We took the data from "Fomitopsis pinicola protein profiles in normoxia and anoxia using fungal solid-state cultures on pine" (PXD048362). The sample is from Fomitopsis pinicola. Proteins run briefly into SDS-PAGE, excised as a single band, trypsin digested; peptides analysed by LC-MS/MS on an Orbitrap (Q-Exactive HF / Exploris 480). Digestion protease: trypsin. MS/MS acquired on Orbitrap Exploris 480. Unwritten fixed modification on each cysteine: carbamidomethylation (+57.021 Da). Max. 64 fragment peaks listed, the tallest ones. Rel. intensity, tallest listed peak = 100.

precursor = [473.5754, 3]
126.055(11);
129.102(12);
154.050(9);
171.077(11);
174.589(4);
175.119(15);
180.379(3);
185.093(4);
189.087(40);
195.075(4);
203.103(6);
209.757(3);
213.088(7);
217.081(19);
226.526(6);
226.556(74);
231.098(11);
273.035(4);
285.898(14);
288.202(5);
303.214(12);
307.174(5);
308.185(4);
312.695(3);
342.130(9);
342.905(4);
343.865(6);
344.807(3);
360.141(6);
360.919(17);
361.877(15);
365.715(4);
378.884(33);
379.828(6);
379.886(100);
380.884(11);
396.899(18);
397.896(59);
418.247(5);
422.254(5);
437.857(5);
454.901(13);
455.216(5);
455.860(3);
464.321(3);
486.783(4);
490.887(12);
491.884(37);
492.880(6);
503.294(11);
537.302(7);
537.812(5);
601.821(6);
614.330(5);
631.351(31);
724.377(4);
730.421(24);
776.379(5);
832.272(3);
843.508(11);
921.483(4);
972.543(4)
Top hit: SEETELVQAEKR
Match probability: 99%
Modifications: none
Calculated monoisotopic mass: 1417.7049 Da
Mass error: -0.4 ppm
Backbone bonds with an ion: 9 of 11
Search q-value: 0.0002
Assignments: y1 at 175.119, a2 at 189.087, b2 at 217.081, y2 at 303.214, y5-H2O^2 at 307.174, internal EET-H2O at 342.130, internal EET at 360.141, y6^2 at 365.715, y7^2 at 422.254, y8^2 at 486.783, y4 at 503.294, y9^2 at 537.302, y10^2 at 601.821, y5-NH3 at 614.330, y5 at 631.351, y6 at 730.421, y7 at 843.508, y8 at 972.543